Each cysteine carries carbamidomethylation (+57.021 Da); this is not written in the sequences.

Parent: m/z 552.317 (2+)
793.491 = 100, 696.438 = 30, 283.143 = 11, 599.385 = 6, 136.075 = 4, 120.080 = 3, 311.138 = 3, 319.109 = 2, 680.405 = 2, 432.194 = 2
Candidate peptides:
* FYPPPRITL (confidence 0.90)
Formula: C55H82N12O12; Calculated mass: 1102.6175 Da; Matched intensity: 96%; Bonds covered: 3 of 8; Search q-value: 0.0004; Source protein: Protein Jade-3 (JADE3, Q92613); Neutral mass: 1102.619 Da
Fragment matches:
793.491 = 100 (y7), 696.438 = 30 (y6), 283.143 = 11 (a2), 599.385 = 6 (y5), 136.075 = 4 (imm. Y), 120.080 = 3 (imm. F), 311.138 = 3 (b2), 319.109 = 2 (unknown), 680.405 = 2 (unknown), 432.194 = 2 (unknown)

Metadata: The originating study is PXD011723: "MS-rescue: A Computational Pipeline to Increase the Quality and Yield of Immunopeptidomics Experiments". The analysed material came from Homo sapiens. Digestion enzyme: none used. Which instrument? Orbitrap Fusion Lumos.